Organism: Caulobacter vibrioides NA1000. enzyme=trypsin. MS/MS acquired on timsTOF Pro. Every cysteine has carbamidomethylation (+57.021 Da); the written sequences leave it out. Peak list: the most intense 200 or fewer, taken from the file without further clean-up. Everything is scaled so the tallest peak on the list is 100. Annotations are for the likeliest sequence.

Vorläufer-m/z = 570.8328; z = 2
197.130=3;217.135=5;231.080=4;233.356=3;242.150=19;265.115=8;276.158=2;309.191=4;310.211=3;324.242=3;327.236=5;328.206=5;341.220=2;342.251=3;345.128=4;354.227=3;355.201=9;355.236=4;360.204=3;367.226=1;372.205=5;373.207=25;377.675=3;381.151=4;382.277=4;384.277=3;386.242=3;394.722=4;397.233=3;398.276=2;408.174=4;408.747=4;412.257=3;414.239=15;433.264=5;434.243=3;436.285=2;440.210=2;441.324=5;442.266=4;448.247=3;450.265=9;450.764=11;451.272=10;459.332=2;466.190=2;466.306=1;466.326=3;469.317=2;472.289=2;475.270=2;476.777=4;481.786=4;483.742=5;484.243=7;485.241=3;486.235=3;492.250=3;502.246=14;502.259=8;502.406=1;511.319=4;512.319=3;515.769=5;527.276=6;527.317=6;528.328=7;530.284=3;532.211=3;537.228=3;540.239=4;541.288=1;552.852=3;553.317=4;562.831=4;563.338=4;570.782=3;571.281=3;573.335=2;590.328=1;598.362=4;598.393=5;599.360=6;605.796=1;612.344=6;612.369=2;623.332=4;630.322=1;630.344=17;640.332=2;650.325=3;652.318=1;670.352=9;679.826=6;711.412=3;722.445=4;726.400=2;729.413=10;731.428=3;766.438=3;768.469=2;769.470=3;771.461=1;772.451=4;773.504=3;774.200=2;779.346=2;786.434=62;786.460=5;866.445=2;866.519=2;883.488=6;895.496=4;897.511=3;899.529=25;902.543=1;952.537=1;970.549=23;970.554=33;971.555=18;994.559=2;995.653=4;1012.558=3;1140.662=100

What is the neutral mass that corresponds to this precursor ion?
1139.651 Da, obtained as 2 × (m/z − 1.00728).

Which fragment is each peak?
276.158 y2 +EK
373.207 y3 +P
502.246 y4 +E
630.344 y5 +K
729.413 y6 +V
786.434 y7 +G
899.529 y8 +L
450.265 y8^2
970.554 y9 +A
242.150 b3 +GLA
355.236 b4 +L
412.257 b5 +G
511.319 b6 +V
768.469 b8 +KE
433.264 b9^2 +P
994.559 b10 +E
355.201 y3-18
484.243 y4-18
612.344 y5-18
711.412 y6-18
952.537 y9-18
476.777 y9-18^2
1140.662 precursor
341.220 ALGV internal
398.276 LGVK internal
971.555 y9 M+1

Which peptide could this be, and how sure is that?
- GLALGVKEPEK: 99%

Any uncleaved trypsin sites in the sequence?
n = 1; after K7.

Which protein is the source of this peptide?
PilF-related tetratricopeptide repeat protein (CCNA_02111, A0A0H3C9T5), residues 127 to 137.

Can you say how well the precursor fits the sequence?
Theoretical m/z 570.8348; mass error -3.5 ppm.